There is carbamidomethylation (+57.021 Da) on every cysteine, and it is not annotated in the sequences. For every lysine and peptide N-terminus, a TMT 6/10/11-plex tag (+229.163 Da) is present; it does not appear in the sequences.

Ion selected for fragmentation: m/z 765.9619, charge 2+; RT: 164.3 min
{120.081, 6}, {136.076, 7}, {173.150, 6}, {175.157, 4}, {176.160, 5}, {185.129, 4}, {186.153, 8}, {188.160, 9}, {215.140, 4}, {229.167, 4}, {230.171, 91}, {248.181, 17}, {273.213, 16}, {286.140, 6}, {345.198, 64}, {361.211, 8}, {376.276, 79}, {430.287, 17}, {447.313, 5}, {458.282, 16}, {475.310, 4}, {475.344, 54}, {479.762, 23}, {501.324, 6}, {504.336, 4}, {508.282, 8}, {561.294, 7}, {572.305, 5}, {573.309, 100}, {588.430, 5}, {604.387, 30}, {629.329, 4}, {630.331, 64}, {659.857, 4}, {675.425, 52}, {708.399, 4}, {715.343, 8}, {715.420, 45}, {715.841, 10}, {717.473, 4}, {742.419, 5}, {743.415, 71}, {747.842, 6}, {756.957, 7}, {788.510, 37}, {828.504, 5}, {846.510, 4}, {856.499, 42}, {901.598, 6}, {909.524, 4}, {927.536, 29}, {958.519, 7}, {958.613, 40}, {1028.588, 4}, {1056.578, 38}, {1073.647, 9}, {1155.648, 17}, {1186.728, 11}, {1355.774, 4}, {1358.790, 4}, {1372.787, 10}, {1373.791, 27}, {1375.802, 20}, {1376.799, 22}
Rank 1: DLDGIIAEVK, high
Modifications: only the fixed ones | Molecular formula: C63[13C]8H121N13[15N]2O21 | Bonds covered: 9 of 9 | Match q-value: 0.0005 | Source protein: Keratin, type II cytoskeletal 7 (KRT7, P08729) | Residues: 256-265 | Specificity: one end was not made by the enzyme | Residues whose order the peaks leave open: none
Ion assignments: 573.309 = b3, 230.171 = whole tag, 376.276 = y1, 743.415 = b5, 345.198 = b1, 630.331 = b4, 475.344 = y2, 675.425 = y4, 715.420 = a5, 856.499 = b6, 958.613 = y7, 1056.578 = b8, 788.510 = y5, 604.387 = y3, 927.536 = b7, 430.287 = a2, 1155.648 = b9, 458.282 = b2, 1186.728 = y9, 1073.647 = y8, 756.957 = prec-H2O^2, 901.598 = y6, 286.140 = int(LDG), 828.504 = a6, 1028.588 = a8, 909.524 = b7-H2O, 185.129 = int(IA)

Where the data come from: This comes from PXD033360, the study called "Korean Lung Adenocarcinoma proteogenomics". Sampled organism(s): Homo sapiens. The sample: material: lung tissue; clinical group: never-smoker lung adenocarcinoma without EGFR or ALK alteration; extract: tryptic peptides, high-pH reversed-phase fraction, global proteome; fraction: 13. Cleavage enzyme: trypsin. Instrument: Q Exactive (fragmentation by HCD).